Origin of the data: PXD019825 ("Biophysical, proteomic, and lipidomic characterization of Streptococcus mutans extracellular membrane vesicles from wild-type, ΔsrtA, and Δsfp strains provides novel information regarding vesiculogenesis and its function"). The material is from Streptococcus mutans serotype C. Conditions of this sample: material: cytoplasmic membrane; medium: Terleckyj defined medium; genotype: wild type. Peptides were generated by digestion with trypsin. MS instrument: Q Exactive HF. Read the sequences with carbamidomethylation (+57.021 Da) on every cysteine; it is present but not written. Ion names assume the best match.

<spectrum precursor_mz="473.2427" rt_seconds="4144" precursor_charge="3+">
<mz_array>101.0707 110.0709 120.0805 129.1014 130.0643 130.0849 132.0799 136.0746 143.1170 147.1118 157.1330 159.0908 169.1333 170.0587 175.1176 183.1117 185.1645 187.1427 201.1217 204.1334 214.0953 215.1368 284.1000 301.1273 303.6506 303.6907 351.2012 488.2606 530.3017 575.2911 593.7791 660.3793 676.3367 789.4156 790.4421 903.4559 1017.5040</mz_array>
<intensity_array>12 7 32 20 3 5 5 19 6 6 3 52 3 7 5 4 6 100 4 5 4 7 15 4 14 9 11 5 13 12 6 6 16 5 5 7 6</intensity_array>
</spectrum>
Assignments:
y1 +K 147.1118
y2 +G 204.1334
y3 +F 351.2012
y4 +H 488.2606
y5 +S 575.2911
y6 +T 676.3367
y7 +L 789.4156
y8 +N 903.4559
y9 +N 1017.5040
b2 +TL 215.1368
y1-H2O 129.1014
y1-NH3 130.0849
y10-NH3(2+) 593.7791
a2 187.1427
internal WN 301.1273
H immonium 110.0709
F immonium 120.0805
W immonium 159.0908
Peptide call: TLWNNLTSHFGK
Assignment confidence: 90%
Matched intensity: 68%; Bonds covered: 10 of 11; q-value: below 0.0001; From protein: Ribosomal RNA small subunit methyltransferase A (rsmA, P59156); Organism: Streptococcus mutans; Stretches of unproven order: T1-L2